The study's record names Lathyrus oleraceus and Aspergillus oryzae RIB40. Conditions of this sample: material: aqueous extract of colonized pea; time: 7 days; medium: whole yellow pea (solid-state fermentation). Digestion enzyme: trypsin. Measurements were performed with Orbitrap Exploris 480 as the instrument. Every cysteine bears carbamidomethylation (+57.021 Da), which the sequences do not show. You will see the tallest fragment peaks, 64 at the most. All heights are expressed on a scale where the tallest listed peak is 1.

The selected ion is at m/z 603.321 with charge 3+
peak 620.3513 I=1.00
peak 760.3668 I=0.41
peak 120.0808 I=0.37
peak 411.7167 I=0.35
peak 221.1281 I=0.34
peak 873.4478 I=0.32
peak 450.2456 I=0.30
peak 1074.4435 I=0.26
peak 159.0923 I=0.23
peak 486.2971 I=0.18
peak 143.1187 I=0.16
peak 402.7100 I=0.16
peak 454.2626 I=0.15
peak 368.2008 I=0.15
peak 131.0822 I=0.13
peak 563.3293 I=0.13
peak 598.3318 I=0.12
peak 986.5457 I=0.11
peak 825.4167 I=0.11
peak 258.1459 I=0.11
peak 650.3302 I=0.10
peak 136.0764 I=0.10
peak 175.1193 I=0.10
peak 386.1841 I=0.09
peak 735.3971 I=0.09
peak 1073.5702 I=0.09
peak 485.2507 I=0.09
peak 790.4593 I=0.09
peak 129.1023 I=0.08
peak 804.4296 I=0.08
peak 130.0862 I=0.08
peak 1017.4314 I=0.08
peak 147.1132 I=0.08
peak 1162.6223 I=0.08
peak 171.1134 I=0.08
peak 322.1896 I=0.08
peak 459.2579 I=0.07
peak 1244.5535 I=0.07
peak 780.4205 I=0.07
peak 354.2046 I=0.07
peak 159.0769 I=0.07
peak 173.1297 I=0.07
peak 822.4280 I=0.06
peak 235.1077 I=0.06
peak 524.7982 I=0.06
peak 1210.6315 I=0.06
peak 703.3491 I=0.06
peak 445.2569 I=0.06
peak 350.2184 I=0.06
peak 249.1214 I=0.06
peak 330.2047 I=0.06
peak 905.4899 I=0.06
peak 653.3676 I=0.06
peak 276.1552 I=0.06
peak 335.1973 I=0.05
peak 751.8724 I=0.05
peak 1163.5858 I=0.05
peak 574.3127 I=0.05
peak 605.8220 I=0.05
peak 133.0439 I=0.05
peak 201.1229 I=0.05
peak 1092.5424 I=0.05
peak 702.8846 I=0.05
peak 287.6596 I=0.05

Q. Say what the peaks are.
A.
  760.37 y(7)
  120.08 imm(F)
  411.72 b(7)^2
  221.13 a(2)
  873.45 y(8)
  486.30 y(4)
  143.12 internal LG-CO
  402.71 b(7)-H2O^2
  368.20 b(6)^2
  598.33 b(5)
  986.55 y(9)
  258.15 y(2)-H2O
  386.18 b(3)
  735.40 b(6)
  1073.57 y(10)
  485.25 b(4)
  129.10 y(1)-H2O
  804.43 b(7)-H2O
  130.09 y(1)-NH3
  147.11 y(1)
  1162.62 b(11)
  171.11 internal LG
  459.26 b(8)-H2O^2
  780.42 y(14)^2
  173.13 internal SI-CO
  822.43 b(7)
  524.80 b(9)^2
  1210.63 y(11)
  703.35 y(6)
  350.22 internal HVI
  249.12 b(2)
  276.16 y(2)
  605.82 y(11)^2
  133.04 imm(C(cam))
  201.12 internal SI
  702.88 y(13)-H2O^2

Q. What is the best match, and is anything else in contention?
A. TFHVIHSILGGCPIEK
Certainty: confident

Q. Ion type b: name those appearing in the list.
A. b2, b3, b4, b5, b6, b7, b9 and b11.